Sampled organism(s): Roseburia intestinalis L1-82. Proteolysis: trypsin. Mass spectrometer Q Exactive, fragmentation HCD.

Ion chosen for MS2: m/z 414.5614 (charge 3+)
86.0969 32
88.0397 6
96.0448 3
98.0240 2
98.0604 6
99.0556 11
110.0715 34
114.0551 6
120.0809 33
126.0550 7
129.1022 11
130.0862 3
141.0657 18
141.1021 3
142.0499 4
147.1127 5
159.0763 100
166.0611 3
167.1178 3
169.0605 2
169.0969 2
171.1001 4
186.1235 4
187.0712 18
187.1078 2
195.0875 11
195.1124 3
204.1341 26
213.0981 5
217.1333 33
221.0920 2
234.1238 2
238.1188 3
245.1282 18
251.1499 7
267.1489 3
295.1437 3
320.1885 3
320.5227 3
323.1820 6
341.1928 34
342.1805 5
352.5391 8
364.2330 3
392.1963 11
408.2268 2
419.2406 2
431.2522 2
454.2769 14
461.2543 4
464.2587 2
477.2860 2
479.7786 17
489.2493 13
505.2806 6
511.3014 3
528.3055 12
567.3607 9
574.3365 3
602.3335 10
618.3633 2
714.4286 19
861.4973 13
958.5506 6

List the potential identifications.
DAPPFFIIHGK
Match probability: 0.99
Other contenders: nothing close

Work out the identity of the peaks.
159.0763 is a2; 110.0715 is imm H; 341.1928 is y3; 217.1333 is int(PF-CO); 120.0809 is imm F; 86.0969 is imm L/I; 204.1341 is y2; 714.4286 is y6; 245.1282 is int(PF); 187.0712 is b2; 479.7786 is y8++; 454.2769 is y4; 489.2493 is int(PPFF); 861.4973 is y7; 528.3055 is y9++; 129.1022 is y1-H2O; 392.1963 is int(PFF); 195.0875 is int(HG); 602.3335 is int(PPFFI); 567.3607 is y5; 352.5391 is y9+++; 251.1499 is int(IH); 958.5506 is y8; 505.2806 is int(PFFI); 323.1820 is y3-H2O; 88.0397 is a1; 147.1127 is y1; 342.1805 is int(PPF); 186.1235 is y2-H2O; 171.1001 is y3++; 195.1124 is int(PP); 130.0862 is y1-NH3; 267.1489 is int(FF-CO); 295.1437 is int(FF); 511.3014 is int(FIIH); 320.5227 is y8+++ isotope; 320.1885 is y8+++; 141.1021 is int(AP-CO); 364.2330 is int(IIH); 167.1178 is int(PP-CO); 431.2522 is y7++; 169.0969 is int(AP); 408.2268 is int(FFI); 169.0605 is b2-H2O; 618.3633 is int(PFFII); 187.1078 is y2-NH3